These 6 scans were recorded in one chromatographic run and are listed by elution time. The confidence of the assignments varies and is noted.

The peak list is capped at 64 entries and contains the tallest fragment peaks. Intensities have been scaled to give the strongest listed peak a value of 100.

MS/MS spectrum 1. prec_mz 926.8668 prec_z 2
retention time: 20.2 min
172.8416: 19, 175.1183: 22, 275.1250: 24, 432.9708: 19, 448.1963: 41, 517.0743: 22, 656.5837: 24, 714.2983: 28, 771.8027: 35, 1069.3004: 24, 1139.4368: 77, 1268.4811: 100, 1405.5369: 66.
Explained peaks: 175.12 -> y1 | 1139.44 -> y9 | 1268.48 -> y10 | 1405.54 -> y11 | 771.80 -> y12^2 | 448.20 -> b3 | 714.30 -> b5 | 275.13 -> int HH
Peptide call: FYHHESC[Propionamide]GQC[Carbamidomethyl]TPC[Carbamidomethyl]R
Conf.: outside chance, 35%

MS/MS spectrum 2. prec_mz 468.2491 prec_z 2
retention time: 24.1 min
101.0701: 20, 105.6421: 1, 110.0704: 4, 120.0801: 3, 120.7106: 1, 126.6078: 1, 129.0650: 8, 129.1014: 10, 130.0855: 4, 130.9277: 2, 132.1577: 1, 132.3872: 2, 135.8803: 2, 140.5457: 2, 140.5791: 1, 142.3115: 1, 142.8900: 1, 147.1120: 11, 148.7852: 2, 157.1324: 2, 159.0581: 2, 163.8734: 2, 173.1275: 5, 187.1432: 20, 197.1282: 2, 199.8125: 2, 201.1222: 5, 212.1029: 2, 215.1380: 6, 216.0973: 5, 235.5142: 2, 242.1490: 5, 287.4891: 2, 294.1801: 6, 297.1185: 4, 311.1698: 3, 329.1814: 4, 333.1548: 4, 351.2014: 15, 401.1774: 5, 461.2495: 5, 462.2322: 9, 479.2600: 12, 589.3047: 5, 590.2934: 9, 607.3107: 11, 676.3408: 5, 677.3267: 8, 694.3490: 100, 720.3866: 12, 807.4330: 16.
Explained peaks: 147.11 -> y1 | 294.18 -> y2 | 351.20 -> y3 | 479.26 -> y4 | 694.35 -> y6 | 807.43 -> y7 | 129.07 -> b2 | 242.15 -> b3 | 329.18 -> b4 | 129.10 -> y1-18 | 130.09 -> y1-17 | 461.25 -> y4-18 | 462.23 -> y4-17 | 590.29 -> y5-17 | 676.34 -> y6-18 | 677.33 -> y6-17 | 311.17 -> b4-18 | 101.07 -> a2 | 173.13 -> int IS-28 | 201.12 -> int IS | 216.10 -> int SQ | 333.15 -> int QGF | 401.18 -> int SQQG | 120.08 -> Imm-F
Peptide call: GAISQQGFK
Conf.: secure, 99%
Backbone bonds with an ion: 7 of 8 | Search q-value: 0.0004

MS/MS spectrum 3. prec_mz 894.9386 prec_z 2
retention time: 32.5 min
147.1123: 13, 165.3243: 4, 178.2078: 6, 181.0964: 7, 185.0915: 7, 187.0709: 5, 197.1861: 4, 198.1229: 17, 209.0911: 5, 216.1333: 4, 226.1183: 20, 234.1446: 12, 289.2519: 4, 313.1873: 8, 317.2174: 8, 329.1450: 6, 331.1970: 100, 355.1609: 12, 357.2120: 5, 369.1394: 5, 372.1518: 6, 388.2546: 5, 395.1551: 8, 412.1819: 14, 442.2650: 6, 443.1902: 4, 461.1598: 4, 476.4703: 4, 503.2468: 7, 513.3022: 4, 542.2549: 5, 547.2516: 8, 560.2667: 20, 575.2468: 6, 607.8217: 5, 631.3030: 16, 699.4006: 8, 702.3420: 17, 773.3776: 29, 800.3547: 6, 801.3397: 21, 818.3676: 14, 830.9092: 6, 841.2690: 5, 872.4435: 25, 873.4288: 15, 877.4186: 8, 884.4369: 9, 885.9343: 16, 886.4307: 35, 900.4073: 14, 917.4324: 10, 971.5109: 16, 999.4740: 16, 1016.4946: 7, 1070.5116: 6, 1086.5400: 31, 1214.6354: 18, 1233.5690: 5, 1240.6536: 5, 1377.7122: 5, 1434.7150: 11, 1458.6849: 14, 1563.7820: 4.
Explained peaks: 147.11 -> y1 | 234.14 -> y2 | 331.20 -> y3 | 503.25 -> y5 | 560.27 -> y6 | 631.30 -> y7 | 702.34 -> y8 | 773.38 -> y9 | 872.44 -> y10 | 971.51 -> y11 | 1086.54 -> y12 | 1214.64 -> y13 | 607.82 -> y13^2 | 1434.72 -> y15 | 226.12 -> b2 | 355.16 -> b3 | 412.18 -> b4 | 575.25 -> b5 | 818.37 -> b7 | 917.43 -> b8 | 1016.49 -> b9 | 1458.68 -> b15 | 216.13 -> y2-18 | 313.19 -> y3-18 | 542.25 -> y6-18 | 209.09 -> b2-17 | 395.16 -> b4-17 | 800.35 -> b7-18 | 801.34 -> b7-17 | 900.41 -> b8-17 | 999.47 -> b9-17 | 1070.51 -> b10-17 | 198.12 -> a2 | 547.25 -> a5 | 885.93 -> p-18^2 | 886.43 -> p-17^2 | 185.09 -> int PS | 187.07 -> int EG | 442.27 -> int KDVV
Peptide call: [Delta:H(2)C(2)]-QAEGYKDVVAAAGGDPSK
Conf.: favoured, 75%

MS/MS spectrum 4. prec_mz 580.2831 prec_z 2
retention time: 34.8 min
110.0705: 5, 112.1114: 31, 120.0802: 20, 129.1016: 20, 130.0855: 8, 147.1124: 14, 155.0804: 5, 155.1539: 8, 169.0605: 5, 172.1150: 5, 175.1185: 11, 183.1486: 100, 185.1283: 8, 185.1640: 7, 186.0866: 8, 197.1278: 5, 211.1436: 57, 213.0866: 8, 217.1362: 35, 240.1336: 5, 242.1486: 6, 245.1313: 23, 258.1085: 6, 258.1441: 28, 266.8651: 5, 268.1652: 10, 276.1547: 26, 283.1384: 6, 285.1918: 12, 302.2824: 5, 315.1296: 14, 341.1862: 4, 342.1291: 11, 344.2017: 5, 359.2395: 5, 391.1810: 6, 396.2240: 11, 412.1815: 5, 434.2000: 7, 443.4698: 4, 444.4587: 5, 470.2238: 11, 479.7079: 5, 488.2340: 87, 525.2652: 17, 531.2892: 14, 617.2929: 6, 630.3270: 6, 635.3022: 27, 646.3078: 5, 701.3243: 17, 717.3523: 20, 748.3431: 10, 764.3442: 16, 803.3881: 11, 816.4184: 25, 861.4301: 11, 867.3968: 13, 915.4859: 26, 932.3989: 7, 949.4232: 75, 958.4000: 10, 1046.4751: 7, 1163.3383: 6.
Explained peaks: 147.11 -> y1 | 276.15 -> y2 | 391.18 -> y3 | 488.23 -> y4 | 635.30 -> y5 | 764.34 -> y6 | 949.42 -> y8 | 211.14 -> b2 | 268.17 -> b3 | 396.22 -> b4 | 525.27 -> b5 | 129.10 -> y1-18 | 130.09 -> y1-17 | 258.14 -> y2-18 | 470.22 -> y4-18 | 617.29 -> y5-18 | 932.40 -> y8-17 | 112.11 -> a1 | 183.15 -> a2 | 186.09 -> int GQ | 213.09 -> int PD | 258.11 -> int QE | 315.13 -> int GQE | 342.13 -> int PDE | 120.08 -> Imm-F
Peptide call: [Delta:H(2)C(2)]-IAGQEFPDEK
Conf.: favoured, 70%

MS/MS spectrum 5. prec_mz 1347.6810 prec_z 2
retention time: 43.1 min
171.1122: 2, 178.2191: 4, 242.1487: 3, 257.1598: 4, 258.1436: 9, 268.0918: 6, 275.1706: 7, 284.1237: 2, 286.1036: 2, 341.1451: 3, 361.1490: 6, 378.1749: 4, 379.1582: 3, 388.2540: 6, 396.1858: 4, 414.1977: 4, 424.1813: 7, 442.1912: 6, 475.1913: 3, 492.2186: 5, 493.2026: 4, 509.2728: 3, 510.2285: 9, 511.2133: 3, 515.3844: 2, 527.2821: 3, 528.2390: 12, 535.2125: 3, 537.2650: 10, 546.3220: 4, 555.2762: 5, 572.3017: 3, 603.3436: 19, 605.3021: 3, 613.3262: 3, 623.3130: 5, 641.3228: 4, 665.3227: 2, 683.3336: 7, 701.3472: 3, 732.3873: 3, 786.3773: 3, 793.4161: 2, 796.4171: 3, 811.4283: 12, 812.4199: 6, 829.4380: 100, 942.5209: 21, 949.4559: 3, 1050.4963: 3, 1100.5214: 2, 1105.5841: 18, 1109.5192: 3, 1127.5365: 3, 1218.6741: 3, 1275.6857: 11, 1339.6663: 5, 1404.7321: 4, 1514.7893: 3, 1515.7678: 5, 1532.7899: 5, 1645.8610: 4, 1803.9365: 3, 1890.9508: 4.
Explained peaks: 275.17 -> y2 | 388.25 -> y3 | 546.32 -> y5 | 603.34 -> y6 | 732.39 -> y7 | 829.44 -> y8 | 942.52 -> y9 | 1105.58 -> y10 | 1218.67 -> y11 | 1275.69 -> y12 | 1404.73 -> y13 | 1532.79 -> y14 | 1645.86 -> y15 | 1803.94 -> y17 | 286.10 -> b2 | 414.20 -> b3 | 528.24 -> b4 | 641.32 -> b5 | 257.16 -> y2-18 | 258.14 -> y2-17 | 811.43 -> y8-18 | 1514.79 -> y14-18 | 1515.77 -> y14-17 | 268.09 -> b2-18 | 396.19 -> b3-18 | 510.23 -> b4-18 | 511.21 -> b4-17 | 623.31 -> b5-18 | 786.38 -> b6-18 | 613.33 -> a5 | 171.11 -> int GI | 242.15 -> int IQ | 284.12 -> int PEG | 341.15 -> int PEGG | 442.19 -> int PEGGT | 555.28 -> int PEGGTI
Peptide call: [Acetyl]-ENKNIYSGTIQEGIYLPEGGTIQK
Conf.: probable, 85%
Other contenders: ENK[Acetyl]NIYSGTIQEGIYLPEGGTIQK, outside chance, 5%
Backbone bonds with an ion: 18 of 23 | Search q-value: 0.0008

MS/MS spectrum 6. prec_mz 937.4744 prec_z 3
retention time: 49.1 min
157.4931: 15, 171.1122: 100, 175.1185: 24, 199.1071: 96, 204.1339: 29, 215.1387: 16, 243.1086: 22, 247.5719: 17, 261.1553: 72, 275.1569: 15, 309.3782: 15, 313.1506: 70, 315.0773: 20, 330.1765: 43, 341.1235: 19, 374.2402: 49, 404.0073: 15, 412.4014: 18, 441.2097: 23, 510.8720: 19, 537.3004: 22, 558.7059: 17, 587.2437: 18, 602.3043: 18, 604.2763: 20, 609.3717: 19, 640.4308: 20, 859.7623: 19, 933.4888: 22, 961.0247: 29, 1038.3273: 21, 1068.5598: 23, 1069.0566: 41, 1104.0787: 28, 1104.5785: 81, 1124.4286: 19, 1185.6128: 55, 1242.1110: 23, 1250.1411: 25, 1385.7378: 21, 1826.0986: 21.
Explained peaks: 204.13 -> y2 | 261.16 -> y3 | 374.24 -> y4 | 537.30 -> y5 | 1068.56 -> y18^2 | 1104.08 -> y19^2 | 1185.61 -> y20^2 | 199.11 -> b2 | 313.15 -> b3 | 441.21 -> b4 | 604.28 -> b5 | 587.24 -> b5-17 | 171.11 -> a2 | 243.11 -> int NQ | 1069.06 -> y18^2 iso1
Peptide call: [Delta:H(2)C(2)]-TANQYASELIYRFGKTEQFYLGGK
Conf.: outside chance, 35%

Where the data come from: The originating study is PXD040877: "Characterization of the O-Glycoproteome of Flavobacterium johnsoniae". Sampled organism(s): Flavobacterium johnsoniae UW101. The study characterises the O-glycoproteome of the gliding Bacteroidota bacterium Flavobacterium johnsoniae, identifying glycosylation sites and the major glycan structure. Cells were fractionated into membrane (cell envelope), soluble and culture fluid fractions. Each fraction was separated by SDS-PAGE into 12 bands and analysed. The sample: strain: UW101; extract: SDS-PAGE gel bands, trypsin digest. Protease: trypsin. The measurements were made on Orbitrap Fusion Lumos.